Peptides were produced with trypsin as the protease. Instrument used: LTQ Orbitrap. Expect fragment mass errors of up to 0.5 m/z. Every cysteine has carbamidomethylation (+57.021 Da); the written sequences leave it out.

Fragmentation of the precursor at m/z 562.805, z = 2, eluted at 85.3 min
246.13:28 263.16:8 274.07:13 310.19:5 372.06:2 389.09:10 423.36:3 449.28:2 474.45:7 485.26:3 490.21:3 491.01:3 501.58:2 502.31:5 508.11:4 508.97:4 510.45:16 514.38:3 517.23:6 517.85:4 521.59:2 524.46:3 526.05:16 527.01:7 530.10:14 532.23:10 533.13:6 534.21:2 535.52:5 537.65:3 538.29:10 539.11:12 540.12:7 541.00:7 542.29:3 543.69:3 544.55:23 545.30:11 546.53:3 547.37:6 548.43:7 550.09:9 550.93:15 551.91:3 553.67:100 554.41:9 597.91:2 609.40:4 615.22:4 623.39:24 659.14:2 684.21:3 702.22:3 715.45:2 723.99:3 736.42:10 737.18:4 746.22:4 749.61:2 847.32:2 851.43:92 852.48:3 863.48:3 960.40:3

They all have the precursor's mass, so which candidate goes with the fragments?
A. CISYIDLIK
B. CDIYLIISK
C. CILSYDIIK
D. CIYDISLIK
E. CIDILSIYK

E, i.e. CIDILSIYK.

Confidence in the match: high
Fragment assignments:
246.13 → a2
274.07 → b2
310.19 → y2
389.09 → b3
423.36 → y3
502.31 → b4
553.67 → parent-H2O++
615.22 → b5
623.39 → y5
684.21 → b6-H2O
702.22 → b6
736.42 → y6
851.43 → y7
852.48 → y7 M+1
960.40 → b8-H2O